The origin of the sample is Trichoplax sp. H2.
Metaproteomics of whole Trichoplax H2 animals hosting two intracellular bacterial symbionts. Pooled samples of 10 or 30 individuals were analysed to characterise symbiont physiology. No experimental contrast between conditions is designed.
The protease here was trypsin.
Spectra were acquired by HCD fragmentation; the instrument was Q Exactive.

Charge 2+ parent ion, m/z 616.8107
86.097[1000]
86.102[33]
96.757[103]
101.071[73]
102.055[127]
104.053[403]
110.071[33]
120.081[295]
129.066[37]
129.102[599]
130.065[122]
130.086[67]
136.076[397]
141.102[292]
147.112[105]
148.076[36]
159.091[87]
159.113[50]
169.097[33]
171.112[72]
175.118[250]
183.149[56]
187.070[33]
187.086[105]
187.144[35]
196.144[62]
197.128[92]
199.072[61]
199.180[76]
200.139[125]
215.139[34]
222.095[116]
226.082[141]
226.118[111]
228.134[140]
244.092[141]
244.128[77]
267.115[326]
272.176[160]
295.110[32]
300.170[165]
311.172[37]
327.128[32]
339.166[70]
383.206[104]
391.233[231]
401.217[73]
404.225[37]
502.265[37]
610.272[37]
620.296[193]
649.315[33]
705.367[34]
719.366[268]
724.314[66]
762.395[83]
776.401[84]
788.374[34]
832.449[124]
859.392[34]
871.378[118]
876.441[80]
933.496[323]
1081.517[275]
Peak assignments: 147.112 (y1); 391.233 (y3); 649.315 (y5); 762.395 (y6); 876.441 (y7); 244.092 (b2); 129.102 (y1-H2O); 130.086 (y1-NH3); 502.265 (y4-H2O); 226.082 (b2-H2O); 339.166 (b3-H2O); 102.055 (a1); 86.097 (imm(L/I)); 120.081 (imm(F))
Match: ENLNIEEPFK
Certainty: very high, 99%
Also possible: n/a
Share of listed intensity explained: 35% | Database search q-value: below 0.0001 | Protein match: Intraflagellar transport protein 27 homolog (TRIADDRAFT_36591, B3S9A2) | Location: 156-165 | Order not shown by the fragments: E1-N2, P8-F9
Further peaks fit a co-eluting peptide: LWTLVSEQTR [z=2] - 175.118 (y1); 300.170 (b2); 401.217 (b3); 404.225 (y3); 620.296 (y5); 719.366 (y6); 832.449 (y7); 933.496 (y8)